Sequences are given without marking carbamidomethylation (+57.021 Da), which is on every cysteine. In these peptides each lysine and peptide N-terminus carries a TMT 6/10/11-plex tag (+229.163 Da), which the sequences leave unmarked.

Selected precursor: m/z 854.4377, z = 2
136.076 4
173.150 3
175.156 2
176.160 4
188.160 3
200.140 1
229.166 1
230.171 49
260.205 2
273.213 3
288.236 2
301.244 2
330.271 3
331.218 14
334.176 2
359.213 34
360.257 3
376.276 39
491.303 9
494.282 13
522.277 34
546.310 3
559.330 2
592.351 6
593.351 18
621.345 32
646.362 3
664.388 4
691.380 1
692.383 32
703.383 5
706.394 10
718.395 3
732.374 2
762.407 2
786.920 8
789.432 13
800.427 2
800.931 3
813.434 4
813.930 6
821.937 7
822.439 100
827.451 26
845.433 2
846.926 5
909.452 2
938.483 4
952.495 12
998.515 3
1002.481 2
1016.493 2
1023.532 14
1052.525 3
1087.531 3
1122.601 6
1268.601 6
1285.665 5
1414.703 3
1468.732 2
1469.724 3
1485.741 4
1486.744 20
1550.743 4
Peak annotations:
mz,ion
136.076,immonium Y
230.171,tag ion
331.218,a1
334.176,int YVA
359.213,b1
376.276,y1
491.303,y2
494.282,a2
522.277,b2
592.351,y3
593.351,a3
621.345,b3
664.388,a4
692.383,b4
706.394,y4
789.432,y5-CH4SO
822.439,parent-CH4SO 2+
845.433,parent-H2O 2+
938.483,b6-CH4SO
952.495,y6-CH4SO
1002.481,b6
1016.493,y6
1023.532,y7-CH4SO
1052.525,b7-CH4SO
1087.531,y7
1122.601,y8-CH4SO
1268.601,b9-CH4SO
1285.665,y9-CH4SO
Possible peptides: {"EYVAYM(ox)NTDK": "firm, 99%"}
Modifications: oxidation on M6
Chemical formula: C70[13C]8H120N14[15N]2O24S
Error: +1.0 ppm
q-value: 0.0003
Precursor neutral mass: 1706.861 Da

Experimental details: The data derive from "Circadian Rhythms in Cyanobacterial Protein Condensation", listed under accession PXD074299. The sample was taken from Synechococcus elongatus PCC 7942 = FACHB-805. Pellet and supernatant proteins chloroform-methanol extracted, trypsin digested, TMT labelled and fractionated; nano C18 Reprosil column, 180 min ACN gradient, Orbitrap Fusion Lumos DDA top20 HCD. Recorded for this sample: strain: PCC 7942; time: dawn; extract: insoluble pellet fraction. The digestion used trypsin. Instrument: Orbitrap Fusion Lumos (fragmentation by HCD).